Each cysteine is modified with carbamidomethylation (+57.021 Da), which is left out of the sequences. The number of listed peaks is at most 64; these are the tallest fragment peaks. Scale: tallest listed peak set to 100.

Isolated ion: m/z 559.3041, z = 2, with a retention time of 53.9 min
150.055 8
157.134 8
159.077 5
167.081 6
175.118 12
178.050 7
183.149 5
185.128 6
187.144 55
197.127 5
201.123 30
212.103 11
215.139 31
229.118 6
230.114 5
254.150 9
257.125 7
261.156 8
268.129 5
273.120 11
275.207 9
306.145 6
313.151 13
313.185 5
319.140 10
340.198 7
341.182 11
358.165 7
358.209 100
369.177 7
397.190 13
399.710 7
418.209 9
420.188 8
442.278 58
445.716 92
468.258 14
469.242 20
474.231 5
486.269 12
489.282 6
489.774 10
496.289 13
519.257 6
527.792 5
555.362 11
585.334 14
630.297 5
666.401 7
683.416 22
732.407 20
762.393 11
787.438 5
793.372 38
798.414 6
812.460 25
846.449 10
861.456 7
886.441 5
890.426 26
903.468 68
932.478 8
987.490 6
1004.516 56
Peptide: ITGNFVQPNK
Conf.: almost certain, 99%
Mods: none
Chemical formula: C50H80N14O15
Calculated mass: 1116.5928 Da
Matched intensity: 49%
Bond coverage: 8 of 9
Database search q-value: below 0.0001
Organism: Aquifex aeolicus
Order not fixed by the main ion series: N9-K10
Annotation:
358.209,y3
903.468,y8
1004.516,y9
187.144,a2
215.139,b2
732.407,y6
469.242,y4-17
468.258,y4-18
585.334,y5
486.269,y4
341.182,y3-17
273.120,int. TGN
212.103,int. PN
846.449,y7
319.140,int. GNF
418.209,int. GNFV
254.150,b3-18
261.156,y2
420.188,int. TGNF
369.177,b4-17
340.198,y3-18
987.490,y9-17
886.441,y8-17
197.127,b2-18
159.077,int. TG

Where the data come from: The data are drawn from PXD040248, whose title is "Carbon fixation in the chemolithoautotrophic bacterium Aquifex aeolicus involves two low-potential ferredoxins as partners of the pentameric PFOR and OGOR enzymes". Species of origin: Aquifex aeolicus. Recorded for this sample: strain: VF5; material: cells; medium: SME mineral medium with thiosulfate under H2/CO2; time: late exponential phase; extract: total protein extract (5% SDS), S-Trap digestion. Protease for the digest: trypsin. The measurements used Q Exactive as the mass spectrometer and HCD for fragmentation.